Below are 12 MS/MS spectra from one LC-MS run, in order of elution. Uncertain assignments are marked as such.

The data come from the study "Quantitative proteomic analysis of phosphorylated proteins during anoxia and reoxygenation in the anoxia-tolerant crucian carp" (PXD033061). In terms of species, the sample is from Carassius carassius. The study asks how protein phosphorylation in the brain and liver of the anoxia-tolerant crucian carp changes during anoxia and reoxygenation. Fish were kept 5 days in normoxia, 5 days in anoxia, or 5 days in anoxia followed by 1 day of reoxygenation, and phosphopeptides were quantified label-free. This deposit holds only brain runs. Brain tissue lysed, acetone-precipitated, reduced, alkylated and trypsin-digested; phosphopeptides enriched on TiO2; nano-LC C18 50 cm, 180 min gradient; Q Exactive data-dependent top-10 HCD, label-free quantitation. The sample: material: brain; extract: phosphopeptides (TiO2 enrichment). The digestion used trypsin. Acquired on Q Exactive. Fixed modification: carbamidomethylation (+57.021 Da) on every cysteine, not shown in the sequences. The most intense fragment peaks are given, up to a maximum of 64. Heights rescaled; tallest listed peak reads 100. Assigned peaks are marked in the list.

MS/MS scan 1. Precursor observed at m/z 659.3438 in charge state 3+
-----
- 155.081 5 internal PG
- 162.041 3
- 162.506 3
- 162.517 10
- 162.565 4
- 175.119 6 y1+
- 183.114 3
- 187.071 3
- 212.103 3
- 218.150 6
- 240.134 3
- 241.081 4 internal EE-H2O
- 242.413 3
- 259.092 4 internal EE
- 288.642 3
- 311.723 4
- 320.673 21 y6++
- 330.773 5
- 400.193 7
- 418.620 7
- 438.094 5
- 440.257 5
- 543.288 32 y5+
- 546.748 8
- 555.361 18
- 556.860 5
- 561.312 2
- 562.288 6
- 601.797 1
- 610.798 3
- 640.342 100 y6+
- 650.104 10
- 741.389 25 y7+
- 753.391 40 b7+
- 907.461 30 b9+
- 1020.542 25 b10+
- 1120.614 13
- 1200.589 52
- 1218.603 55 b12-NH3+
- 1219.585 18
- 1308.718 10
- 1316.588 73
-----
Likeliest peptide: AEERPVAPGLSQTPPSSPR
Confidence: good, 90%

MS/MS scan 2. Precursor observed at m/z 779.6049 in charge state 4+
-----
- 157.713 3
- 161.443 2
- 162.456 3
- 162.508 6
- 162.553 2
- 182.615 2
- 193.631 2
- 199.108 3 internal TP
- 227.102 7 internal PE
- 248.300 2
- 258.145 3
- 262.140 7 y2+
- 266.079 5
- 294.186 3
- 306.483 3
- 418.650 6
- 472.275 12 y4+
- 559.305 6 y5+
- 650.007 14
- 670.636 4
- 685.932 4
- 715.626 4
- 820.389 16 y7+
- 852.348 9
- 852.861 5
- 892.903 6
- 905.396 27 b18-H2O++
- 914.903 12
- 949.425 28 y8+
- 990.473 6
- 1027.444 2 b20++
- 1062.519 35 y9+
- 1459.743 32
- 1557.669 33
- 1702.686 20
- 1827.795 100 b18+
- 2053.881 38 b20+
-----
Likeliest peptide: KTPEGSAS(ph)PVQGQHGATNPELENM(ox)SPLDK
Confidence: tentative, 50%
Other contenders: KT(ph)PEGSASPVQGQHGATNPELENM(ox)SPLDK (speculative, 20%); KTPEGSASPVQGQHGAT(ph)NPELENM(ox)SPLDK (speculative, 10%); KTPEGS(ph)ASPVQGQHGATNPELENM(ox)SPLDK (speculative, 10%)
The peaks do not settle the modification site.

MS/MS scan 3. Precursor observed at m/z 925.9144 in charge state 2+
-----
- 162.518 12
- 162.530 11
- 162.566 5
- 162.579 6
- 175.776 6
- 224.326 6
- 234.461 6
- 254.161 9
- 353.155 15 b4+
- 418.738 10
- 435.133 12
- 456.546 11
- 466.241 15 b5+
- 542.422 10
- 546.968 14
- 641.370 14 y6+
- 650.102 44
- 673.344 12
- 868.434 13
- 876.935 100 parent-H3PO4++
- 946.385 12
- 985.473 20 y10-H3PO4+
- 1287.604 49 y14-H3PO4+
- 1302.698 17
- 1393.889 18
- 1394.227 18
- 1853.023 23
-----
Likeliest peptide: SAGHLGASSSGS(ph)MPNLAAR
Confidence: speculative, 35%
Other contenders: SAGHLGASSS(ph)GSMPNLAAR (speculative, 15%); SAGHLGASS(ph)SGSMPNLAAR (speculative, 5%)
The peaks do not settle the modification site.

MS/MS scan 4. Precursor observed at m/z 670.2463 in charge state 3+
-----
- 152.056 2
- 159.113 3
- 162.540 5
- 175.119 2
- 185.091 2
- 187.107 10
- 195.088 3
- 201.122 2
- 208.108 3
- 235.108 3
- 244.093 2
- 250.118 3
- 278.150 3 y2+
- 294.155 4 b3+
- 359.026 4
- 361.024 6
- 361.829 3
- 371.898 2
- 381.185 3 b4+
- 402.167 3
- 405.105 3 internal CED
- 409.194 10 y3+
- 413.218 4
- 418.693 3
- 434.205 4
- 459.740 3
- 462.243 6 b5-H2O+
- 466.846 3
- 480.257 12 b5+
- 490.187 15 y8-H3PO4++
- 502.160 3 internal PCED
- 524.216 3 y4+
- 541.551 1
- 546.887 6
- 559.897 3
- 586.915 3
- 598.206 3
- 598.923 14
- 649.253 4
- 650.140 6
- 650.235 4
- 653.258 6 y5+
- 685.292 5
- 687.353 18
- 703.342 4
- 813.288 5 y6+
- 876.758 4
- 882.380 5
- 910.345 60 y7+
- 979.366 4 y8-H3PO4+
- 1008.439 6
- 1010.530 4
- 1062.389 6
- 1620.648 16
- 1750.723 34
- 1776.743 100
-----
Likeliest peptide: VGHSVSS(ph)PTS(ph)PCEDMMK
Confidence: fair, 80%
Other contenders: VGHSVS(ph)SPTS(ph)PCEDMMK (speculative, 15%)
The peaks do not settle the modification site.

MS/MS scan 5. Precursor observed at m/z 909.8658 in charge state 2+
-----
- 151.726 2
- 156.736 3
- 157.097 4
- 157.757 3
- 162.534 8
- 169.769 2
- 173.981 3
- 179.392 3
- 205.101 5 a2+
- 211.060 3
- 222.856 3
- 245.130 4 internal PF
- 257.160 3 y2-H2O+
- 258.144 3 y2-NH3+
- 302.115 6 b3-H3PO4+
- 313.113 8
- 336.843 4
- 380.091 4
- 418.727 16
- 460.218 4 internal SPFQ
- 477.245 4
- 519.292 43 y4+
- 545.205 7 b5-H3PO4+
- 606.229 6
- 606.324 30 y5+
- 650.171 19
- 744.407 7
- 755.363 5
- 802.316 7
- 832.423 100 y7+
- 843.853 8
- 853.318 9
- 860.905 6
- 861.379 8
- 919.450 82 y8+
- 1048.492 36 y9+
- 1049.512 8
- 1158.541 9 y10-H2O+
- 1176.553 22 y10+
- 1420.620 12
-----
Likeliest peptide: TMS(ph)NEQESPESPFQK
Confidence: fair, 65%
Other contenders: T(ph)MSNEQESPESPFQK (speculative, 30%)
The peaks do not settle the modification site.

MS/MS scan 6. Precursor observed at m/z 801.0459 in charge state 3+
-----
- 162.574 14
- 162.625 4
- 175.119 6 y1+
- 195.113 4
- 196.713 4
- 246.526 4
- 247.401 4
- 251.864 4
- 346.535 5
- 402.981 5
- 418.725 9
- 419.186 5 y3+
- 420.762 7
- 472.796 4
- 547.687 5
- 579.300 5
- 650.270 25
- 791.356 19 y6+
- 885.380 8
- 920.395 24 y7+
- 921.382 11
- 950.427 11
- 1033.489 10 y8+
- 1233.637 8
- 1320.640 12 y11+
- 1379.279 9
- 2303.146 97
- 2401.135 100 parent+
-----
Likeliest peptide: RGS(ph)INSISSVTSVLEEKDEDR
Confidence: speculative, 25%
Other contenders: RGSINS(ph)ISSVTSVLEEKDEDR (speculative, 25%); RGSINSIS(ph)SVTSVLEEKDEDR (speculative, 20%); RGSINSISS(ph)VTSVLEEKDEDR (speculative, 15%)
The peaks do not settle the modification site.

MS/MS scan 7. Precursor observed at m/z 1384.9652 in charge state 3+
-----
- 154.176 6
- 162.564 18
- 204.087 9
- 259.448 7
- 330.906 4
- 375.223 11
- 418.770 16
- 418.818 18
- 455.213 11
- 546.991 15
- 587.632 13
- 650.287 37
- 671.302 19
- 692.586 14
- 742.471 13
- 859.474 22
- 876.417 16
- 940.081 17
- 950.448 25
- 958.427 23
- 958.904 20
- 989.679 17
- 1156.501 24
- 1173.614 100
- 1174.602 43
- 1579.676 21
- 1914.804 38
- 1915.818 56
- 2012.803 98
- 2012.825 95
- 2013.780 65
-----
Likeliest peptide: unassigned

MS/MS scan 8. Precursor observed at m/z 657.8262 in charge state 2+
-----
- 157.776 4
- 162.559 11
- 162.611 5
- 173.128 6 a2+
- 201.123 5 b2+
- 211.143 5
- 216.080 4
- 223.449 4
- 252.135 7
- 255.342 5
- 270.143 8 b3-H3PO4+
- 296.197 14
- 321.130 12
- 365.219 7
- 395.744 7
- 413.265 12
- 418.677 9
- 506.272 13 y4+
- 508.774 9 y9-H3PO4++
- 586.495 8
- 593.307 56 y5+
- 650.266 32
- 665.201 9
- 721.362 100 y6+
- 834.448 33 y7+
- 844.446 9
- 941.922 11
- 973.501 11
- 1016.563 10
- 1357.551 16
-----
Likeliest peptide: ISS(ph)LLQSPSFR
Confidence: firm, 98%

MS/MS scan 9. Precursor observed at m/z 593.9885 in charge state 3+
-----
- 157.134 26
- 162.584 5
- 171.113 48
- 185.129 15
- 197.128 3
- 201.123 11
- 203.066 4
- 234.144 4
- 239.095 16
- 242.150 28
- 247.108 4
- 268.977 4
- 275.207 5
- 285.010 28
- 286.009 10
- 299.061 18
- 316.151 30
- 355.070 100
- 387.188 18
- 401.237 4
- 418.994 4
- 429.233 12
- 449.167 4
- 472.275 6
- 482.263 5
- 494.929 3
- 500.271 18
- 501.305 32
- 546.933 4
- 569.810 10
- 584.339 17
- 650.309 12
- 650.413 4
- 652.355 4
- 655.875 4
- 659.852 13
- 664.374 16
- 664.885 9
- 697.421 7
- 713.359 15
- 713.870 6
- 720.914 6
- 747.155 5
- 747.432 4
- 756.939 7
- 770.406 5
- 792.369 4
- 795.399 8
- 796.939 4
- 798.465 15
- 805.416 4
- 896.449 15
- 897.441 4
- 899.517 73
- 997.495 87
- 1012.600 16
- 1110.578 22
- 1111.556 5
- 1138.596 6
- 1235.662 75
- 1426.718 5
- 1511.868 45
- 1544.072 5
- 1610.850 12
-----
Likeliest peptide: no peptide assigned

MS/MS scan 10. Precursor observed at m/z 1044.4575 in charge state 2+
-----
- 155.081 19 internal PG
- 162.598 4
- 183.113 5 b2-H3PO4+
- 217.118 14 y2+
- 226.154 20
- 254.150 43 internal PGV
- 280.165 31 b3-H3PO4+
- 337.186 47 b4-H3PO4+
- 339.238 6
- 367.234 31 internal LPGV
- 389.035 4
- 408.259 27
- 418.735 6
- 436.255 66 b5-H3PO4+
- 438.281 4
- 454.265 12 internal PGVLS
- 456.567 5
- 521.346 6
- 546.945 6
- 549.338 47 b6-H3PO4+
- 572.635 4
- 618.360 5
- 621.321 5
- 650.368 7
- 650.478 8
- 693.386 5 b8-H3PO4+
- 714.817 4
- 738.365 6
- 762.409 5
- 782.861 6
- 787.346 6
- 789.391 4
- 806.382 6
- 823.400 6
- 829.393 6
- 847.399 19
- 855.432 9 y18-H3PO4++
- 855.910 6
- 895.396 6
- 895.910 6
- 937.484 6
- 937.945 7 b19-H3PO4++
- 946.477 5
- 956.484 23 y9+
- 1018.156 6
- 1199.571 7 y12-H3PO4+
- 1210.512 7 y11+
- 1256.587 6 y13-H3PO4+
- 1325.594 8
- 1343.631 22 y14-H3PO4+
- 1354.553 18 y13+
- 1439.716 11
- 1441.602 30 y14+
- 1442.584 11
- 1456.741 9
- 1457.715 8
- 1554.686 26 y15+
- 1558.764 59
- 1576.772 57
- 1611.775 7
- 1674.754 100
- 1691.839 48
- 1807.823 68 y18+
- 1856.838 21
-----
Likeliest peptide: S(ph)LPGVLSGSSS(ph)PHLGTAYTP
Confidence: fair, 75%
Other contenders: S(ph)LPGVLSGSS(ph)SPHLGTAYTP (speculative, 20%)
The peaks do not settle the modification site.

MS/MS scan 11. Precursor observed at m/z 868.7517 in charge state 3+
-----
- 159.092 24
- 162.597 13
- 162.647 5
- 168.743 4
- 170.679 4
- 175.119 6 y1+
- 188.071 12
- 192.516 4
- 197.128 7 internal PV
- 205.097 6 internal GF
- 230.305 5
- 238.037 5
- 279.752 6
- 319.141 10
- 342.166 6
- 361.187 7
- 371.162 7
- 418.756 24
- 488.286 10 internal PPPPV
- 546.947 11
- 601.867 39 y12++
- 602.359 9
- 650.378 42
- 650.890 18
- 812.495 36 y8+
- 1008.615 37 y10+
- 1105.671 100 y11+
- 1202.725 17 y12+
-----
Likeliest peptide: S(ph)EISLDGFSECPPPPVPVVLTGAR
Confidence: speculative, 35%
Other contenders: SEIS(ph)LDGFSECPPPPVPVVLTGAR (speculative, 15%); SEISLDGFS(ph)ECPPPPVPVVLTGAR (speculative, 5%)
The peaks do not settle the modification site.

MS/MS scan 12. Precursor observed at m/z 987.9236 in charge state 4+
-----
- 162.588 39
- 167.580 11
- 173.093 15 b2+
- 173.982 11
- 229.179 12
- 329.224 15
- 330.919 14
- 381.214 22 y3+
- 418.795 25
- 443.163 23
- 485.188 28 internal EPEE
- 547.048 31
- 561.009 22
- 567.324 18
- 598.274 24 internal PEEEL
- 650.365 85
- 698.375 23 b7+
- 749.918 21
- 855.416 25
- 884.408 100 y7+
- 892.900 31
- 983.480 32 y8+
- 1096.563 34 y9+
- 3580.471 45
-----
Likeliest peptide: TAESPLVSSGEADHENLAS(ph)S(ph)PEPEEELVSTWESFK
Confidence: speculative, 15%
Other contenders: TAESPLVSS(ph)GEADHENLASS(ph)PEPEEELVSTWESFK (speculative, 10%); TAES(ph)PLVSSGEADHENLASS(ph)PEPEEELVSTWESFK (speculative, 10%); TAESPLVS(ph)SGEADHENLASS(ph)PEPEEELVSTWESFK (speculative, 10%)
The peaks do not settle the modification site.